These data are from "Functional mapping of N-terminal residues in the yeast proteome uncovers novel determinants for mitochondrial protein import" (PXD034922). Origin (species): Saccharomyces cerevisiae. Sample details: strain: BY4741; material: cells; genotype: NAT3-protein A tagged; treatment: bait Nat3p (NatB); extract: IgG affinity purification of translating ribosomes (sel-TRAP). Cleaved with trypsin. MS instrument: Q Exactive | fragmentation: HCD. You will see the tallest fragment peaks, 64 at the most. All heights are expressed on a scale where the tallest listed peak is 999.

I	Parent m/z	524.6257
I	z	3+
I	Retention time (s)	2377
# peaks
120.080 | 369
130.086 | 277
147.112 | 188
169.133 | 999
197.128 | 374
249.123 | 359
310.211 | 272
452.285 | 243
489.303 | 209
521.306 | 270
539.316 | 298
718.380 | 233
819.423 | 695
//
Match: PVIAASITTNDASAIK 99%
Elemental formula: C68H118N18O24
Calculated monoisotopic mass: 1570.8566 Da
Mass error: -0.9 ppm
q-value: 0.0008
Taxon: Saccharomyces cerevisiae
Peak assignments: y1-NH3 (130.086); y1 (147.112); a2 (169.133); b2 (197.128); b3 (310.211); b5 (452.285); y5 (489.303); b6-H2O (521.306); b6 (539.316); y7 (718.380); y8 (819.423)